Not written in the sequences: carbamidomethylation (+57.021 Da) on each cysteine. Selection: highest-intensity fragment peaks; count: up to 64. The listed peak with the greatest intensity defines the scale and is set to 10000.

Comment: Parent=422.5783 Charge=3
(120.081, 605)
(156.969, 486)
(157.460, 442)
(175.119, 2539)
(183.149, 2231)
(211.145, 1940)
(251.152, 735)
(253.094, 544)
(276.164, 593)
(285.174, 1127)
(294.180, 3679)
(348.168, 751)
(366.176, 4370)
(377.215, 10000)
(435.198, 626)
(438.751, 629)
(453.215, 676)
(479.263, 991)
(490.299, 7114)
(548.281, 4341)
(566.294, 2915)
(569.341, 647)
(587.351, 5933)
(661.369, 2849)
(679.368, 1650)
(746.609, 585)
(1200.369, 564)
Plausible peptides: {"LDHISLPLTTR": 0.60, "LDHLSLPLTTR": 0.40}
Leucine and isoleucine cannot be told apart here.
Peaks accounted for for the first candidate: 377.215 y3+, 490.299 y4+, 587.351 y5+, 366.176 b3+, 548.281 b5-H2O+, 294.180 y5++, 566.294 b5+, 661.369 b6-H2O+, 175.119 y1+, 183.149 internal-LP-CO, 211.145 internal-LP, 679.368 b6+, 285.174 y5-H2O++, 479.263 b4+, 348.168 b3-H2O+, 251.152 internal-HI, 569.341 y5-H2O+, 276.164 y2+, 253.094 internal-DH

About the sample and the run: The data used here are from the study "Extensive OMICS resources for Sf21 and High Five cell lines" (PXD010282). Organisms in this study: Spodoptera frugiperda and Trichoplusia ni. The sample: strain: High Five; material: cells; extract: tryptic peptides, high pH reversed-phase prefractionated; method: MaxQuant Andromeda peak list, HCD FTMS. Peptides were generated by digestion with trypsin. These are deconvoluted peaks, so an ion of higher charge, the precursor included, can appear at its 1+ m/z.